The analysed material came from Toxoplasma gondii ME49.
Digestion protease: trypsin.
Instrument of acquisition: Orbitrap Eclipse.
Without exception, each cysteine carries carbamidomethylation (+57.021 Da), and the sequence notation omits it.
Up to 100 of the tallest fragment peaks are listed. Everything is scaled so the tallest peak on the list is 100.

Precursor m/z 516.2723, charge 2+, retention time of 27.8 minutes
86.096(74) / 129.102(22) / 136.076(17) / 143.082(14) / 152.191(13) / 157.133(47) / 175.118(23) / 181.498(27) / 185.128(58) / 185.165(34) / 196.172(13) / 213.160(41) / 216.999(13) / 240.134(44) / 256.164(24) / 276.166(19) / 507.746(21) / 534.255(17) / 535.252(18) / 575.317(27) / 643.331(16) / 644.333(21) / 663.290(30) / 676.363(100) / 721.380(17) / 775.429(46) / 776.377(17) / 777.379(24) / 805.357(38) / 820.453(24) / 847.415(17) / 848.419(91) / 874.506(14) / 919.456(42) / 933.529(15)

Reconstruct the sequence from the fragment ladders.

Precursor (2+) at m/z 516.2723: neutral mass 1030.530 Da.

y ions in order from the C-terminus, measured from water plus a proton (19.018):
y1 175.118: +156.100 = R
y2 276.166: +101.048 = T
y4 534.255: +258.089 = a mass that would fit E + E
y5 663.290: +129.035 = E
y6 776.377: +113.087 = L/I
y7 847.415: +71.038 = A
Subtract the last y ion from the whole peptide (MH+): 184.12 = a mass that would fit A + L/I

The b-ion series, read from the N-terminus, with a start of 1.007 (one proton):
b2 185.128: +184.121 = a mass that would fit A + L/I
b3 256.164: +71.036 = A

That gives (184.121 Da)ALE(258.089 Da)TR; these steps do not settle the rest. L = Leu or Ile.

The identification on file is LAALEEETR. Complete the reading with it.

184.121 = LA (calculated 184.121)
258.089 = EE (calculated 258.085)
Calculated mass 1030.529 Da; observed 1030.530 Da.

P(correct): 0.99
Peak identities: L/I immonium 86.096, a2 157.133, y1 175.118, b2 185.128, b3 256.164, y2 276.166, y4 534.255, y5 663.290, y6 776.377, y7 847.415